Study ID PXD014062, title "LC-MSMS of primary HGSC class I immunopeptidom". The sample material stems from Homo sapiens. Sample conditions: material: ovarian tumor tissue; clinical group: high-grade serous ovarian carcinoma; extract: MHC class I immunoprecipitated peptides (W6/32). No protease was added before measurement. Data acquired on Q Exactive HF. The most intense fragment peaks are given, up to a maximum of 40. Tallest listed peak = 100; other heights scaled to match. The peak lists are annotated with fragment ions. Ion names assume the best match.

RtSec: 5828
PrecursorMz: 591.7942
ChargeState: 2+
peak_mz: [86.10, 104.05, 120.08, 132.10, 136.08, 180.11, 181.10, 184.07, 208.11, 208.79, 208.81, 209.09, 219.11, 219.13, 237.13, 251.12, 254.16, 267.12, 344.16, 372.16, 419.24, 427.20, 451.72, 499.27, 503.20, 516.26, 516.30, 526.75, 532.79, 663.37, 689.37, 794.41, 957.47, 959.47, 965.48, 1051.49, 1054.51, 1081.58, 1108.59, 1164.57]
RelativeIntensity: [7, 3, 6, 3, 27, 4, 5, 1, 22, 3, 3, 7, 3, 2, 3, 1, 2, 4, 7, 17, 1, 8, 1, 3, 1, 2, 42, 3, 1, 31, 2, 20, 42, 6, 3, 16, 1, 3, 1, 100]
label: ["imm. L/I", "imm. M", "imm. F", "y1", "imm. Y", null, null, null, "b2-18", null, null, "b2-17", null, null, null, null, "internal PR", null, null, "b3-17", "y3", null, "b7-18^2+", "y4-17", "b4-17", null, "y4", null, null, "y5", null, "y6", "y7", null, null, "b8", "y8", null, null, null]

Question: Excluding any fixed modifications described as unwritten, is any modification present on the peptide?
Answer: No.

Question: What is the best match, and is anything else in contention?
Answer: QPYMFPRML
Est. probability: 99%